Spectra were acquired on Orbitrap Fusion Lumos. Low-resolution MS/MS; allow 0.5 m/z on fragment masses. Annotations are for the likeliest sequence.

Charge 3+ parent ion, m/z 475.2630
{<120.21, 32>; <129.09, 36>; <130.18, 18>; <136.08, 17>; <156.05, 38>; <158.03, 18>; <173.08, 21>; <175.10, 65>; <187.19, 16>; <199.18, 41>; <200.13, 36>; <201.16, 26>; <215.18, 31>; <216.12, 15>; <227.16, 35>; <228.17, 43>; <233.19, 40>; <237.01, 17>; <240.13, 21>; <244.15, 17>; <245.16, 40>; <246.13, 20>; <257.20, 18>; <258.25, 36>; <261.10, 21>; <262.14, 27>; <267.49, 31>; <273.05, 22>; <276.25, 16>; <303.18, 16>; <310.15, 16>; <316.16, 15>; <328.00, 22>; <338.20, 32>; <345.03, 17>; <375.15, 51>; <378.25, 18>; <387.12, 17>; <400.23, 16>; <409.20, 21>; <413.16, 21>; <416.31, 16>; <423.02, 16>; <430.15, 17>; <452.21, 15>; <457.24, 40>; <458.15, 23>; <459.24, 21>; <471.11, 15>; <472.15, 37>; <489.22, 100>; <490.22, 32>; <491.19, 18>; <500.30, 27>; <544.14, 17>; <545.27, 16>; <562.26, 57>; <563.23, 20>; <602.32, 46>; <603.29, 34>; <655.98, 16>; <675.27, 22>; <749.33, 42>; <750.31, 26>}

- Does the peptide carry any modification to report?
  Yes, record oxidation on M1.

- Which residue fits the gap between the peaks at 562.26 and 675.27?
  They sit 113.01 apart, and that matches leucine or isoleucine (L/I) (residue mass 113.08).

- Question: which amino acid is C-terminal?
  R, arginine.

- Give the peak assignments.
  175.10 is y1, 262.14 is y2, 489.22 is y4, 602.32 is y5, 749.33 is y6, 562.26 is b5, 675.27 is b6, 338.20 is b6 2+, 158.03 is y1-NH3, 244.15 is y2-H2O, 375.15 is y3 or y6 2+, 490.22 is y4 iso1, 563.23 is b5 iso1

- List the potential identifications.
  M(ox)KNTAIFINISR 99%

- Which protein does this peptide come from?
  Glyoxylate reductase/hydroxypyruvate reductase (Grhpr, Q91Z53), residues 234 to 245.

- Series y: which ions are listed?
  y1, y2, y4, y5 and y6.

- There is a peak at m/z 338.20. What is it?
  The annotation at m/z 338.20 is b6 2+, which stands for the first 6 residues (MKNTAI), charge 2+.